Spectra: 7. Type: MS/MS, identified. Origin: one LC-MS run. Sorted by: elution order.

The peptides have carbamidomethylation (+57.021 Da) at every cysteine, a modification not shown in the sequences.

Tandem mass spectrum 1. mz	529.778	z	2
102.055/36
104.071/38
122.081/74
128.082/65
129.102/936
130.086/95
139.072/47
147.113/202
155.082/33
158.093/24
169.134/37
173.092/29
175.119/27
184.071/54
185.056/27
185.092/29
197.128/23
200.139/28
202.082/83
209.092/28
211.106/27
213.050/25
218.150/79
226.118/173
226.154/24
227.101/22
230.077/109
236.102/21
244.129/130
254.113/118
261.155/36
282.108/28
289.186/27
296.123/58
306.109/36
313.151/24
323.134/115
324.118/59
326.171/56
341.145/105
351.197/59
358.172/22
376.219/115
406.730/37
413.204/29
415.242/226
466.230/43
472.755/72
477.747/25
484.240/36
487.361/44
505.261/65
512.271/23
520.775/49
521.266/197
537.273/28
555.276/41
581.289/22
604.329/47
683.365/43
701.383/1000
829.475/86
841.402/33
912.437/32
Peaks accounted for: 147.113 [y1 +K], 218.150 [y2 +A], 289.186 [y3 +A], 376.219 [y4 +S], 505.261 [y5 +E], 604.329 [y6 +V], 701.383 [y7 +P], 351.197 [y7^2], 829.475 [y8 +K], 415.242 [y8^2], 472.755 [y9^2 +D], 230.077 [b2 +ND], 358.172 [b3 +K], 841.402 [b8], 912.437 [b9 +A], 129.102 [y1-18], 130.086 [y1-17], 200.139 [y2-18], 244.129 [y5-18^2], 683.365 [y7-18], 406.730 [y8-17^2], 213.050 [b2-17], 341.145 [b3-17], 202.082 [a2], 520.775 [parent-18^2], 521.266 [parent-17^2], 169.134 [int PV-28], 197.128 [int PV], 226.154 [int KP], 326.171 [int PVE], 413.204 [int PVES], 484.240 [int PVESA], 555.276 [int PVESAA], 102.055 [imm E]
Peptide matches:
1) NDKPVESAAK - confident
Share of listed intensity explained: 75%; Neutral mass: 1057.541 Da

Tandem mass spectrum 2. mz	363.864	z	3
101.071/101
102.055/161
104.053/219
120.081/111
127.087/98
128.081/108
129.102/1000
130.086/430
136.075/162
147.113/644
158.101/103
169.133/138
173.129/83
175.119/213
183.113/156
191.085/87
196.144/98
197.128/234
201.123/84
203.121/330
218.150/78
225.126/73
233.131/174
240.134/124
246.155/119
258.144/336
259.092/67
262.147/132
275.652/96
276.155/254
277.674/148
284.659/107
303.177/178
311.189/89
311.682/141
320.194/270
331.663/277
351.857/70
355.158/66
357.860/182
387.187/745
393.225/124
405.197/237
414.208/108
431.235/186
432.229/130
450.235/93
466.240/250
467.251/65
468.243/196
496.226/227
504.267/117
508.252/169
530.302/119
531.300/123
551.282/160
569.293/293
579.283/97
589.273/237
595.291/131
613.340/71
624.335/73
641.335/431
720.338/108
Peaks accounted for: 147.113 [y1 +K], 276.155 [y2 +E], 405.197 [y3 +E], 504.267 [y4 +V], 720.338 [y6 +DT], 129.102 [y1-18], 130.086 [y1-17], 258.144 [y2-18], 387.187 [y3-18], 468.243 [b4-17], 569.293 [b5-17], 284.659 [b5-18^2], 101.071 [a1], 357.860 [parent-18^3], 102.055 [imm E]
Peptide matches:
1) QLKDTVEEK - confident
Share of listed intensity explained: 41%; Neutral mass: 1088.570 Da

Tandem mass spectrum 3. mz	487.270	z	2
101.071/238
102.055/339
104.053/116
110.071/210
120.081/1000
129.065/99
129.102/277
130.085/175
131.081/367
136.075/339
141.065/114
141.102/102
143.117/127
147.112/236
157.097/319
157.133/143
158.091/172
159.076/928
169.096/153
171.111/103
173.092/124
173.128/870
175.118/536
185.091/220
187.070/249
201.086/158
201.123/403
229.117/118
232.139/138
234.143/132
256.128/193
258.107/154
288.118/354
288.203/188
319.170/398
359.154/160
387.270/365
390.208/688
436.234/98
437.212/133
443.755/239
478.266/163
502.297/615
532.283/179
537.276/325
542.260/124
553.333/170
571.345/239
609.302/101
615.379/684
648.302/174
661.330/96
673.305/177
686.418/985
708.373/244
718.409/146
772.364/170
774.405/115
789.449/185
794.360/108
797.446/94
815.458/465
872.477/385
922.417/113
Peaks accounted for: 175.118 [y1 +R], 288.203 [y2 +L], 387.270 [y3 +V], 502.297 [y4 +D], 615.379 [y5 +L], 686.418 [y6 +A], 815.458 [y7 +E], 872.477 [y8 +G], 159.076 [b2 +TG], 288.118 [b3 +E], 359.154 [b4 +A], 158.091 [y1-17], 797.446 [y7-18], 141.065 [b2-18], 131.081 [a2], 478.266 [parent-18^2], 258.107 [int GEA], 102.055 [imm E]
Peptide matches:
1) TGEALDVLR - confident
Share of listed intensity explained: 40%; Neutral mass: 972.525 Da

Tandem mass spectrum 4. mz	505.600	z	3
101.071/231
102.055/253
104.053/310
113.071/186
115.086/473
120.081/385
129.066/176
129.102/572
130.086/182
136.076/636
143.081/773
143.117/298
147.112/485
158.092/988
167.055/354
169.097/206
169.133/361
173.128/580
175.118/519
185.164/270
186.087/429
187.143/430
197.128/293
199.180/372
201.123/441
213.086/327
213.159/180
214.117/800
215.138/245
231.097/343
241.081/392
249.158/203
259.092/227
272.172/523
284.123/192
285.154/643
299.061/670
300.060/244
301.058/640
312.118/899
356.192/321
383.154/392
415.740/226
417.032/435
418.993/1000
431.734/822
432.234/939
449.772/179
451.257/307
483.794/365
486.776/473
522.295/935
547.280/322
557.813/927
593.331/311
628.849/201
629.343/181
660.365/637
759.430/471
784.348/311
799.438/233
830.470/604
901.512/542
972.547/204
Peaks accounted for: 175.118 [y1 +R], 547.280 [y4 +DKE], 660.365 [y5 +L], 759.430 [y6 +V], 830.470 [y7 +A], 415.740 [y7^2], 901.512 [y8 +A], 451.257 [y8^2], 972.547 [y9 +A], 486.776 [y9^2], 522.295 [y10^2 +A], 557.813 [y11^2 +A], 593.331 [y12^2 +A], 628.849 [y13^2 +A], 259.092 [b2 +EE], 158.092 [y1-17], 241.081 [b2-18], 312.118 [b3-18], 383.154 [b4-18], 102.055 [a1], 231.097 [a2], 214.117 [int AAA], 285.154 [int AAAA]
Peptide matches:
1) EEAAAAAAAVLDKER - confident
Share of listed intensity explained: 41%; Neutral mass: 1513.778 Da

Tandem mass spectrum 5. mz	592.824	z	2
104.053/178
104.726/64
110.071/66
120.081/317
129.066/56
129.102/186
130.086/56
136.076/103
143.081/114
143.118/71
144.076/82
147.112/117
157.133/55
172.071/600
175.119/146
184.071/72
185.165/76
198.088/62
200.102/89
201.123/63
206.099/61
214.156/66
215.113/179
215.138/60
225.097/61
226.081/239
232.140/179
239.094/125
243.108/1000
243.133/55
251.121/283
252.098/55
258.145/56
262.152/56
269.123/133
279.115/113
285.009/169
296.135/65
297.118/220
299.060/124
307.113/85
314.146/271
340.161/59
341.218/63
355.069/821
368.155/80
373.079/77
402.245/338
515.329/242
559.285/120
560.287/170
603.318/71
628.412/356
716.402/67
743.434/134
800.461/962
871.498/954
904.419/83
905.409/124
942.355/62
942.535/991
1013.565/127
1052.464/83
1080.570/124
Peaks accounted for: 175.119 [y1 +R], 232.140 [y2 +G], 402.245 [y4 +GI], 515.329 [y5 +L], 628.412 [y6 +I], 743.434 [y7 +D], 800.461 [y8 +G], 871.498 [y9 +A], 942.535 [y10 +A], 1013.565 [y11 +A], 172.071 [b2 +NG], 243.108 [b3 +A], 314.146 [b4 +A], 225.097 [b3-18], 226.081 [b3-17], 296.135 [b4-18], 297.118 [b4-17], 368.155 [b5-17], 144.076 [a2], 215.113 [a3], 129.066 [int GA], 143.081 [int AA], 200.102 [int GAA], 341.218 [int LGIG]
Peptide matches:
1) NGAAAGDILGIGR - confident
Share of listed intensity explained: 61%; Neutral mass: 1183.633 Da

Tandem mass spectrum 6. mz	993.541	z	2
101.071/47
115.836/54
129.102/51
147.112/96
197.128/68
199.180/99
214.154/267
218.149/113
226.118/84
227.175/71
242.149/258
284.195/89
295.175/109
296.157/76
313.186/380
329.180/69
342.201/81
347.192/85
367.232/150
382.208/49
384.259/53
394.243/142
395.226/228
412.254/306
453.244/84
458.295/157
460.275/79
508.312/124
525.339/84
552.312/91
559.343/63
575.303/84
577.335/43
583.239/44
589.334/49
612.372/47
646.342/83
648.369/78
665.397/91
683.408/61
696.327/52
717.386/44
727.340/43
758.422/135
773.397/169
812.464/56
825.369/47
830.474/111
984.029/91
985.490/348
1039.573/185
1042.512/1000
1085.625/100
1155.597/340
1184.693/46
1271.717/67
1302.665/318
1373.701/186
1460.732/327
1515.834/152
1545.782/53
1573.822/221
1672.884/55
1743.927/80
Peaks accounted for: 147.112 [y1 +K], 218.149 [y2 +A], 347.192 [y3 +E], 460.275 [y4 +I], 575.303 [y5 +D], 646.342 [y6 +A], 985.490 [y9 +PNQ], 1042.512 [y10 +G], 1155.597 [y11 +L], 1302.665 [y12 +F], 1373.701 [y13 +A], 1460.732 [y14 +S], 1573.822 [y15 +L], 1672.884 [y16 +V], 1743.927 [y17 +A], 242.149 [b2 +QI], 313.186 [b3 +A], 412.254 [b4 +V], 525.339 [b5 +L], 612.372 [b6 +S], 683.408 [b7 +A], 830.474 [b8 +F], 129.102 [y1-18], 329.180 [y3-18], 295.175 [b3-18], 296.157 [b3-17], 394.243 [b4-18], 395.226 [b4-17], 508.312 [b5-17], 665.397 [b7-18], 812.464 [b8-18], 101.071 [a1], 214.154 [a2], 384.259 [a4], 984.029 [parent-18^2], 284.195 [int IAV], 382.208 [int LGPN]
Peptide matches:
1) QIAVLSAFLGPNQADIEAK picked at isotope +1 - fairly confident
Share of listed intensity explained: 73%; Neutral mass: 1985.067 Da (M+1 peak)

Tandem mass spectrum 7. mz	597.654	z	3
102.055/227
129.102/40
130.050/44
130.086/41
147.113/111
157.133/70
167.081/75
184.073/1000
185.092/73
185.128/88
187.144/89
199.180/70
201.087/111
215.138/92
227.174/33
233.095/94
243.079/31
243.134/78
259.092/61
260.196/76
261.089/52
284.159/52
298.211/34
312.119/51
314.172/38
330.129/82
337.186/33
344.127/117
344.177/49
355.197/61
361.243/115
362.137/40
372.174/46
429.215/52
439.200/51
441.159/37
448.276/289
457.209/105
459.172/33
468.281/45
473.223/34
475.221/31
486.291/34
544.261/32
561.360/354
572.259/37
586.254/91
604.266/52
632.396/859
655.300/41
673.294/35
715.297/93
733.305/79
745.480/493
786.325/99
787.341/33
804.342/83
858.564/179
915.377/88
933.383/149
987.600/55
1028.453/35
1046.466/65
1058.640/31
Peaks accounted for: 147.113 [y1 +K], 260.196 [y2 +L], 361.243 [y3 +T], 448.276 [y4 +S], 561.360 [y5 +L], 632.396 [y6 +A], 745.480 [y7 +L], 858.564 [y8 +L], 987.600 [y9 +E], 1058.640 [y10 +A], 261.089 [b2 +EM], 362.137 [b3 +T], 475.221 [b4 +L], 604.266 [b5 +E], 733.305 [b6 +E], 804.342 [b7 +A], 933.383 [b8 +E], 1046.466 [b9 +L], 129.102 [y1-18], 130.086 [y1-17], 243.079 [b2-18], 344.127 [b3-18], 457.209 [b4-18], 586.254 [b5-18], 715.297 [b6-18], 786.325 [b7-18], 915.377 [b8-18], 1028.453 [b9-18], 102.055 [a1], 233.095 [a2], 157.133 [int LA-28], 185.128 [int LA], 187.144 [int TL-28], 199.180 [int LL-28], 201.087 [int EA], 215.138 [int TL], 227.174 [int LL], 243.134 [int LE], 259.092 [int EE], 298.211 [int LLA], 312.119 [int EEA-18], 314.172 [int AEL], 330.129 [int EEA], 372.174 [int LEE], 459.172 [int EEAE], 473.223 [int TLEE]
Peptide matches:
1) EMTLEEAELLALSTLK - confident
Share of listed intensity explained: 74%; Neutral mass: 1789.940 Da

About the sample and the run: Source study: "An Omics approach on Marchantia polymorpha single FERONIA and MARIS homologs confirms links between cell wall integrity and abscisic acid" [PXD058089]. Sampled organism(s): Marchantia polymorpha. Conditions of this sample: run type: fraction series; material: thallus with rhizoids; pooled conditions: Tak-1, Tak-2, Mpfer-1, Mpmri-1; extract: strong cation exchange fractionation; fraction: SCX fraction 6. Digestion of the proteins employed trypsin. Note that the data were acquired on Q Exactive Plus with HCD fragmentation.